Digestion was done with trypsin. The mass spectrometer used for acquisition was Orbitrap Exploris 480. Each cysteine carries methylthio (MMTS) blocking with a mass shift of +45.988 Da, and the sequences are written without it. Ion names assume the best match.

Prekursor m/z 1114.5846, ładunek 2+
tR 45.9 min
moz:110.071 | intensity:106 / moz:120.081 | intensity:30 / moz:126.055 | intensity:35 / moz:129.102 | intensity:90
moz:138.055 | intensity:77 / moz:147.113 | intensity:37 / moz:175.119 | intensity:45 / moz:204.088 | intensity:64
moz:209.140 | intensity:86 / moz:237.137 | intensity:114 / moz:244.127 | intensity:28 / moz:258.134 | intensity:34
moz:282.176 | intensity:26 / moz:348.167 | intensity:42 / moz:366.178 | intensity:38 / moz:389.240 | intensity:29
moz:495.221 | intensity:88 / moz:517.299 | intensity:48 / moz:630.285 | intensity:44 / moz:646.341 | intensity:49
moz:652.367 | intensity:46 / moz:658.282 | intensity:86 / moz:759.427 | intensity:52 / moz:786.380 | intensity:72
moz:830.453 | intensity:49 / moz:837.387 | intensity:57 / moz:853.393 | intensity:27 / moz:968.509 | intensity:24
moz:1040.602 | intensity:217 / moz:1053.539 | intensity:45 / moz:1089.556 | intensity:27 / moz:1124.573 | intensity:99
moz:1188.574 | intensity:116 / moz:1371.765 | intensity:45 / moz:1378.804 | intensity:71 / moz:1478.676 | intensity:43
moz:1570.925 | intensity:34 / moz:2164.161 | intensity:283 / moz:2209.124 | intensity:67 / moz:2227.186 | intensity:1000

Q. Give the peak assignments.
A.
110.071  immonium H
129.102  y1-18
147.113  y1
209.140  a2
237.137  b2
348.167  b3-18
366.178  b3
389.240  y3
495.221  b4
517.299  y4
630.285  a5
646.341  y5
652.367  internal PLALEQ
658.282  b5
759.427  y6
786.380  b6
1040.602  y9
1053.539  b9-64
1124.573  b10-64
1188.574  b10
1371.765  y12
1378.804  y13-64

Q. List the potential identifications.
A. HVEEYKAM(+15.99)LAPLALEQLEK - 99%

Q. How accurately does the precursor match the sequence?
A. The calculated m/z is 1114.5852, so the error is -0.5 ppm.